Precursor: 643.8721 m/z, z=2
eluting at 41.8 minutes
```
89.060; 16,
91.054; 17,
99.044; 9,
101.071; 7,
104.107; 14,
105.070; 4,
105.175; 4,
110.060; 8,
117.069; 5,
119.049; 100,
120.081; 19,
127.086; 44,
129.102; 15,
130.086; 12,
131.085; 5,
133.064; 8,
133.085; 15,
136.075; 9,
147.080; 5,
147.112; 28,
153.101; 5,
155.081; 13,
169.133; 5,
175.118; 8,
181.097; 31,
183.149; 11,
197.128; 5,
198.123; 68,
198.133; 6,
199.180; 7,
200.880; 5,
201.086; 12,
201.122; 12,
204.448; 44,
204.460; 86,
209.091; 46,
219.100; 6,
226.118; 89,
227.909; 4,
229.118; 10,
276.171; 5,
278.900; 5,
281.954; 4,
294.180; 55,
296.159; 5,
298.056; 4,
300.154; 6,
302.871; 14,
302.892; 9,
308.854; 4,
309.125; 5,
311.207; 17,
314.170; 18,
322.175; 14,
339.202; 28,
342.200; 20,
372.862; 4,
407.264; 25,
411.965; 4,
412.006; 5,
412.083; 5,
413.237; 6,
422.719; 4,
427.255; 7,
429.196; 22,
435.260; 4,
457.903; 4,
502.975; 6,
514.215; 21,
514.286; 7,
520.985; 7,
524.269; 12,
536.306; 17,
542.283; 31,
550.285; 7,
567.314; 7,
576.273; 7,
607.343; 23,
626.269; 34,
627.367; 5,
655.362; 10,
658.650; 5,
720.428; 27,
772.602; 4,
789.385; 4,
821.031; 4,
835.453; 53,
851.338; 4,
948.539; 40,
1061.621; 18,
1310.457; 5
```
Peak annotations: b2+ at 226.12, a2+ at 198.12, y2+ at 294.18, y7+ at 835.45, b2-NH3+ at 209.09, a1+ at 127.09, y8+ at 948.54, b3+ at 339.20, y1+ at 147.11, y6+ at 720.43, y3+ at 407.26, y5+ at 607.34, DIAE internal at 429.20, LLD internal at 342.20, Imm-F at 120.08, y9+ at 1061.62, IAE internal at 314.17, a3+ at 311.21, y4+ at 536.31, y1-H2O+ at 129.10, b3-NH3+ at 322.18, b1+ at 155.08, AE internal at 201.09, LD-CO internal at 201.12, y1-NH3+ at 130.09, LD internal at 229.12, b5-NH3+ at 550.29, b5+ at 567.31, IAEL internal at 427.26, Imm-Q at 101.07, DIA internal at 300.15, ALLD internal at 413.24, y2-H2O+ at 276.17, IAE-H2O internal at 296.16, b4-NH3+ at 435.26
Suggested sequence: [Delta:H(2)C(2)]-QALLDIAELFK
Conf.: very likely
Monoisotopic mass: 1285.7282 Da | Share of listed intensity explained: 54% | Bonds covered: 10 of 10 | Protein match: Carnitine O-palmitoyltransferase 1, muscle isoform (Cpt1b, Q924X2) | Taxon: Mus musculus | Order not shown by the fragments: none

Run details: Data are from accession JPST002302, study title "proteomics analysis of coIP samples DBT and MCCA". The biological source of the sample is Mus musculus. The sample: treatment: anti-MCCA antibody pull-down. Protease: trypsin. The fragmentation method was HCD, and the measurements were made on Q Exactive.